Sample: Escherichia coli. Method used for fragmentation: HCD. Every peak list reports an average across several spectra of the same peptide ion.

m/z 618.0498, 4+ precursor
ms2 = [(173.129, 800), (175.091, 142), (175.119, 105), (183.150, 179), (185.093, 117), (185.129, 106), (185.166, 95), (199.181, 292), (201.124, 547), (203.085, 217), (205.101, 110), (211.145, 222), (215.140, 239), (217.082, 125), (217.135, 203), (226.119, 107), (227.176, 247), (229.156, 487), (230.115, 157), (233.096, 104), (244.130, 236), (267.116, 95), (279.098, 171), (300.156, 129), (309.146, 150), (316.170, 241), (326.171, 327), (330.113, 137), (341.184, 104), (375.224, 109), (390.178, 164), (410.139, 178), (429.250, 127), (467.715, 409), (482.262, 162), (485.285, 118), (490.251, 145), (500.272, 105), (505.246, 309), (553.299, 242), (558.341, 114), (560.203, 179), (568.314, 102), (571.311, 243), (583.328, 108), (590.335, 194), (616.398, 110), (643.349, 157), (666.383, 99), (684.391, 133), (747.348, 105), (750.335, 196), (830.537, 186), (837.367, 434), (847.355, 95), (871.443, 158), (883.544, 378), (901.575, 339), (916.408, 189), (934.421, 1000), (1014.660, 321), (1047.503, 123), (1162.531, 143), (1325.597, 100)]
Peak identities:
- 375.224: y3 +VEK
- 490.251: y4 +D
- 750.335: y6 +ME
- 837.367: y7 +S
- 934.421: y8 +P
- 467.715: y8^2
- 1047.503: y9 +L
- 1162.531: y10 +D
- 1325.597: y11 +Y
- 201.124: b2 +SI
- 500.272: b5 +VEA
- 571.311: b6 +A
- 684.391: b7 +L
- 916.408: y8-18
- 482.262: b5-18
- 553.299: b6-18
- 666.383: b7-18
- 173.129: a2
- 300.156: int VEA
- 326.171: int DLP
- 410.139: int MYD
- 560.203: int PSMED
Likeliest peptide: SIVEAALLDTMYDLPSMEDVEK (0.99)
Modified residues: none
Chemical formula: C107H173N23O39S2
Monoisotopic mass: 2468.1702 Da
Explained intensity: 45%
Cleavages seen: 12 of 21
Taxon: Escherichia coli
Order not shown by the fragments: S1-I2, V3-A5, L8-M11, M17-E18, V20-K22